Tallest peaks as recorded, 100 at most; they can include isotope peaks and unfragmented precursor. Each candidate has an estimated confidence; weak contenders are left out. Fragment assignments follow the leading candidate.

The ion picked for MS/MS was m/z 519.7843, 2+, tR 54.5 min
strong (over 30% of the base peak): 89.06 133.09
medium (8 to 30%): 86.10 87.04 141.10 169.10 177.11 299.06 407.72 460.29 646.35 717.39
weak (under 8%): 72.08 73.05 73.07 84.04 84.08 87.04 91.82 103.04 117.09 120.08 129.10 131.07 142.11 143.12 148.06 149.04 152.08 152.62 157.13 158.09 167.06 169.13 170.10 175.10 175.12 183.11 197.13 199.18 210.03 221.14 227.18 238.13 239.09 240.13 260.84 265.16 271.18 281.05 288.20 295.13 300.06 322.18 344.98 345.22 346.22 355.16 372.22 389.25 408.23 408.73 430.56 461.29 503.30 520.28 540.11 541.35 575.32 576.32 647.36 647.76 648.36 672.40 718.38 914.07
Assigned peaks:
a1 84.04
L/I immonium 86.10
y1-NH3 158.09
y1 175.12
a2 197.13
internal PAA 240.13
y2-NH3 271.18
y2 288.20
b3 322.18
internal PAAD 355.16
y3-NH3 372.22
y3 389.25
y8(2+) 407.72
y8(2+)+i 408.23
y4 460.29
y4+i 461.29
y5 575.32
y5+i 576.32
y6 646.35
y6+i 647.36
y6+2i 648.36
y7 717.39
Matches: {"[Gln->pyro-Glu]-QIPAADATLR": "99%"}
PTMs: cyclisation to pyroglutamate on the N-terminus | Error: +3.4 ppm

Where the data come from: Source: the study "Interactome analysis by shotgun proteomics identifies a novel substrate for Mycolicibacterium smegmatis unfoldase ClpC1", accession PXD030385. Sample: Mycolicibacterium smegmatis MC2 155. The proteins had been digested by trypsin. Instrument used: Q Exactive.